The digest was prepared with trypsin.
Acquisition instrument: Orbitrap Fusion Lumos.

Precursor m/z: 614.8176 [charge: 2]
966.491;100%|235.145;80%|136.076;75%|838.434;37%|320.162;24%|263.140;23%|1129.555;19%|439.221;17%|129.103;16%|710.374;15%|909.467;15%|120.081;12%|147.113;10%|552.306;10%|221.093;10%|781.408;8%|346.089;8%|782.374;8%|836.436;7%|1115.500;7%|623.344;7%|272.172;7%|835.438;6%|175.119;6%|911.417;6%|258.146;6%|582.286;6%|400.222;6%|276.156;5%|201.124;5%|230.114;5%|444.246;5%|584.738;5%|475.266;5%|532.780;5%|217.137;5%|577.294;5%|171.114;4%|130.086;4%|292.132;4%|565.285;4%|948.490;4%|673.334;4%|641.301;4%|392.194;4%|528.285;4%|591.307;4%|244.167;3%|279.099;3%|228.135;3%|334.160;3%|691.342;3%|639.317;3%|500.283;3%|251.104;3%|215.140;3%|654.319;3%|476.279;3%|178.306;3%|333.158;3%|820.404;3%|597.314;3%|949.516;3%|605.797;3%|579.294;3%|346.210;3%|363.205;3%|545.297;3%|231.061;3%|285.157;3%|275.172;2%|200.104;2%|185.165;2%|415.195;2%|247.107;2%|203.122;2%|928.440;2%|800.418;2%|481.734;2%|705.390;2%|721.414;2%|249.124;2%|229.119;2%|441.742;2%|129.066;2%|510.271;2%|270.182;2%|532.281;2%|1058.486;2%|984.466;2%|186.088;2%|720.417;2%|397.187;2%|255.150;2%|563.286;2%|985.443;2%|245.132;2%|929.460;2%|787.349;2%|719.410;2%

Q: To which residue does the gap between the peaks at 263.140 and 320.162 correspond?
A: It works out to 57.022, which fits glycine (G) (residue mass 57.021).

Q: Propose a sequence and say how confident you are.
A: VYGAGASALYEK
How sure: almost certain

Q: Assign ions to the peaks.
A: int GA at 129.07; y1-H2O at 129.10; y1-NH3 at 130.09; immonium Y at 136.08; y1 at 147.11; int GAG at 186.09; int AGA at 200.10; int YG at 221.09; int ASA at 230.11; a2 at 235.15; b2-H2O at 245.13; y2-H2O at 258.15; b2 at 263.14; y2 at 276.16; int YGA at 292.13; b3 at 320.16; y3 at 439.22; y4 at 552.31; y11^2 at 565.29; y5 at 623.34; y6 at 710.37; y7 at 781.41; y8 at 838.43; y9 at 909.47; y10-H2O at 948.49; y10 at 966.49; y11 at 1129.56